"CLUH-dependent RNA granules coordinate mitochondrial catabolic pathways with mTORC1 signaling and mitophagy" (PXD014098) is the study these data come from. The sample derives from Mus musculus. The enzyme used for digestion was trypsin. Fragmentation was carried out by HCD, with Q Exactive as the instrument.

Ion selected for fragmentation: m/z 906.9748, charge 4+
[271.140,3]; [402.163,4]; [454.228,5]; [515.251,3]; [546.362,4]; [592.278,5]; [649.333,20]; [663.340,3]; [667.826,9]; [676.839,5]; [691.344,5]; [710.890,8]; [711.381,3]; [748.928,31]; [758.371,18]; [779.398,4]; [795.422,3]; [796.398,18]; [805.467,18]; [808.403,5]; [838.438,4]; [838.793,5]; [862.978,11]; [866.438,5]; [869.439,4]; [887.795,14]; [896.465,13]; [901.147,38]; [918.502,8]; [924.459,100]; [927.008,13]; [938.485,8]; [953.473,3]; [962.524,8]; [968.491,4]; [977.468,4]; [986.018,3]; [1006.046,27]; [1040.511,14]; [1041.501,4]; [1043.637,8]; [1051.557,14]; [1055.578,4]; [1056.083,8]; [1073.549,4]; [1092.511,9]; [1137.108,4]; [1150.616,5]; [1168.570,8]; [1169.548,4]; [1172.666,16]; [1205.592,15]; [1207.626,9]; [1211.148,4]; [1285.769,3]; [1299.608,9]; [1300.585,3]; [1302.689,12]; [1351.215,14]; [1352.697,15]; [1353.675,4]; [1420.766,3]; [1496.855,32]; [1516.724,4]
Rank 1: ERSIYFQPPSFYVSAQDLPNIENGGVAVLTGKK (very high)
Modified residues: none | Backbone bonds with an ion: 17 of 32 | Residues the ladder does not order: E1-Y5, P9-S10, P19-N20, N23-V28, L29-K33
Matched peaks: b7 (924.459), y26 3+ (901.147), y15 (1496.855), y15 2+ (748.928), y20 2+ (1006.046), b5 (649.333), b6 (796.398), y16 2+ (805.467), b12 2+ (758.371), y12 (1172.666), b10 (1205.592), y26 2+ (1351.215), y18 2+ (927.008), a7 (896.465), y25 2+ (1302.689), y17 2+ (862.978), b11-H2O 2+ (667.826), y21 2+ iso1 (1056.083), y18-NH3 2+ (918.502), y11 (1043.637), y19 2+ (962.524), internal PPSFY (592.278), internal PPSFYV (691.344), internal QDLP (454.228), b11 2+ (676.839), y21 2+ (1055.578), internal SAQD (402.163), y5 (546.362), y22 2+ (1137.108), y13 (1285.769)